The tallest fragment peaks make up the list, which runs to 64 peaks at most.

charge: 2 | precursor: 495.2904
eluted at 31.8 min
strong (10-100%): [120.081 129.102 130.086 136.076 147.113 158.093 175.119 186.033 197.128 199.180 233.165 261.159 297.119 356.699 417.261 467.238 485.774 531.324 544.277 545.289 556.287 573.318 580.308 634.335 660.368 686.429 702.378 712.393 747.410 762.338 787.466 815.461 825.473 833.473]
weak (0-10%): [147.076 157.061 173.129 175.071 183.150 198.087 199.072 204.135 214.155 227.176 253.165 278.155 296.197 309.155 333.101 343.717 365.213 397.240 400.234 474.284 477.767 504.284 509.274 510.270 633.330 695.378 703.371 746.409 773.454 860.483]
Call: FIRPMGLR [99%]
Mods: none | Formula: C45H76N14O9S | Theoretical neutral mass: 988.5640 Da | Precursor mass error: +2.2 ppm | Share of listed intensity explained: 47% | Protein match: Ribosome biogenesis protein NSA2 homolog (NSA2, O95478) | Location: 170-177 | Measured neutral mass: 988.566 Da | Stretches of unproven order: F1-I2, P4-G6
Annotated peaks: [(120.081, "F immonium"), (158.093, "y1-NH3"), (175.119, "y1"), (233.165, "a2"), (261.159, "b2"), (356.699, "y6-NH3++"), (365.213, "y6++"), (400.234, "b3-NH3"), (417.261, "b3"), (556.287, "y5-NH3"), (573.318, "y5"), (702.378, "b6"), (712.393, "y6-NH3"), (787.466, "a7"), (815.461, "b7"), (825.473, "y7-NH3")]

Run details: Organism: Homo sapiens. Sample details: run type: blank. Protein digestion was performed with trypsin. The measurements used Q Exactive HF as the mass spectrometer and HCD for fragmentation.